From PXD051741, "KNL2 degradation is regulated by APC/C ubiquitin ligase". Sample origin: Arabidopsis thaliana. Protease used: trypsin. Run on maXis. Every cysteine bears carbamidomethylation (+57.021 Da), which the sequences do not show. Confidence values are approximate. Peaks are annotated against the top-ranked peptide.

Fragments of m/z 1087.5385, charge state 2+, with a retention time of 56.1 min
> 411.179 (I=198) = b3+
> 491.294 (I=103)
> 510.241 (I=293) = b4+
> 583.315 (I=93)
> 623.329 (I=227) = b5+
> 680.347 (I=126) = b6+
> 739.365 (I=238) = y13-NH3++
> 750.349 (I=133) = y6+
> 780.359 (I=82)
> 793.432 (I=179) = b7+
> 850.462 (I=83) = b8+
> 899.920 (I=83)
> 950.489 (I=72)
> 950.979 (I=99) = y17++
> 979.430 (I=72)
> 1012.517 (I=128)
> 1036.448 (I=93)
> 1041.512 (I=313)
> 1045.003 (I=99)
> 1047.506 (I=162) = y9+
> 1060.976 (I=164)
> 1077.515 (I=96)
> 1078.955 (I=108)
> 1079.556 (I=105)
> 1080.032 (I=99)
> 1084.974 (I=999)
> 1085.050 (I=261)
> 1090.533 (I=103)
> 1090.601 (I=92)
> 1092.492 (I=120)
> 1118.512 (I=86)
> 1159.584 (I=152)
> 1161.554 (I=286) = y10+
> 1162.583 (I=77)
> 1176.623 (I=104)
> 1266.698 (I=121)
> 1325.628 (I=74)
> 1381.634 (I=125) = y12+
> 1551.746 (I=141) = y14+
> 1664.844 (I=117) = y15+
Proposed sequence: SWHVLGLGYNPSISMDEIR [very high]
Molecular formula: C97H148N26O29S
Explained intensity: 38%
Backbone bonds with an ion: 10 of 18
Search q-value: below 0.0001
Observed mass: 2173.062 Da
Order not shown by the fragments: S1-W2, P11-I13, S14-R19